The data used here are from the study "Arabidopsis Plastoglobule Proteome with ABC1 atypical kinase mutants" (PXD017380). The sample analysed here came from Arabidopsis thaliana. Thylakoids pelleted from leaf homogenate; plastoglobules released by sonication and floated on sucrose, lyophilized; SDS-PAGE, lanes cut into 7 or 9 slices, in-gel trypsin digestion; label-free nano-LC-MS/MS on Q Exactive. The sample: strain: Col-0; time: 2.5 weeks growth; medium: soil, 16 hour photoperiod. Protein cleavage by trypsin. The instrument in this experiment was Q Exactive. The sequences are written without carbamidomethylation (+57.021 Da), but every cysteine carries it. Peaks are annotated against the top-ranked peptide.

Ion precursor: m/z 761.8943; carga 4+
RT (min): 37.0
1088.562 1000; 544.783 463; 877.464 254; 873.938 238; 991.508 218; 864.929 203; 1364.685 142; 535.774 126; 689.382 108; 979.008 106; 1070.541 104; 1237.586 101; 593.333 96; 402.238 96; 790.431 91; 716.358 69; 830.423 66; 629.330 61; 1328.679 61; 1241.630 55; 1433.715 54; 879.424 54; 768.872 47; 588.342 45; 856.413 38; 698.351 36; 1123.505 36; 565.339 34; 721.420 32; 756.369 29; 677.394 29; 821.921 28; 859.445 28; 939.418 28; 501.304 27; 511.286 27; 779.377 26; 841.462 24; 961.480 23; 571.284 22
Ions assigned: y4 402.238, y5 +V 501.304, y6 +S 588.342, y7 +T 689.382, y8 +T 790.431, y9 +S 877.464, y10 +N 991.508, y11 +P 1088.562, y11 2+ 544.783, b6 629.330, b7 +S 716.358, b8 +Y 879.424, b10 +ED 1123.505, b12 +LK 1364.685, b15 2+ +PPT 830.423, b16 2+ +S 873.938, b18 2+ +PI 979.008, y9-H2O 859.445, y11-H2O 1070.541, y11-H2O 2+ 535.774, b7-H2O 698.351, b16-H2O 2+ 864.929, int(PPTSPI) 593.333
Top candidate: PLSPYASYEDLKPPTSPIPNSTTSVSPAK [0.99]
Formula: C137H214N32O46 | Calculated monoisotopic mass: 3043.5390 Da | Precursor error: +3.0 ppm | Explained intensity: 85% | Bonds covered: 15 of 28 | Residues whose order the peaks leave open: P1-A6, E9-D10, L11-K12, P13-T15, P17-I18, S26-K29